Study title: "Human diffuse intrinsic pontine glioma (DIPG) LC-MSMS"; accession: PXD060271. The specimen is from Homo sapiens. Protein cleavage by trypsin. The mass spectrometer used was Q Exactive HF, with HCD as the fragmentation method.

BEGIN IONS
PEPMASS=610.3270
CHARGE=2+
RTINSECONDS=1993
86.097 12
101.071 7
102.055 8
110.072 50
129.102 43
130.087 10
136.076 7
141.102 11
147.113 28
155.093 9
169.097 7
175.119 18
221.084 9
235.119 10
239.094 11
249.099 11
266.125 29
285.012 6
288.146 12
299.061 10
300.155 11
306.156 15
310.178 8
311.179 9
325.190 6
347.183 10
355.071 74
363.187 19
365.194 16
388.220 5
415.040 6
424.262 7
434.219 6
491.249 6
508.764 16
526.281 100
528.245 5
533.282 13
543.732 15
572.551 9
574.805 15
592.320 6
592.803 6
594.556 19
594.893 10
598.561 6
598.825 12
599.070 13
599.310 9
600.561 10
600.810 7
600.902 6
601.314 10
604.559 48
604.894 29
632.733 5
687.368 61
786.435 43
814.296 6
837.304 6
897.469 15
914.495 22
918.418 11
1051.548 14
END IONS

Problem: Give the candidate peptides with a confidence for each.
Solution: APHQVPVQSEK
Match probability: 99%

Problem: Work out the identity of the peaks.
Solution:
y1	147.113
y3	363.187
y4	491.249
y6	687.368
y7	786.435
y8	914.495
y9	1051.548
y9^2	526.281
y10^2	574.805
b2	169.097
b3	306.156
b4	434.219
b5	533.282
y1-18	129.102
y1-17	130.087
y8-17	897.469
b3-18	288.146
a2	141.102
parent-18^2	601.314
internal PH	235.119
internal HQ	266.125
internal QVP	325.190
internal HQV	365.194
imm(Q)	101.071
imm(E)	102.055
imm(H)	110.072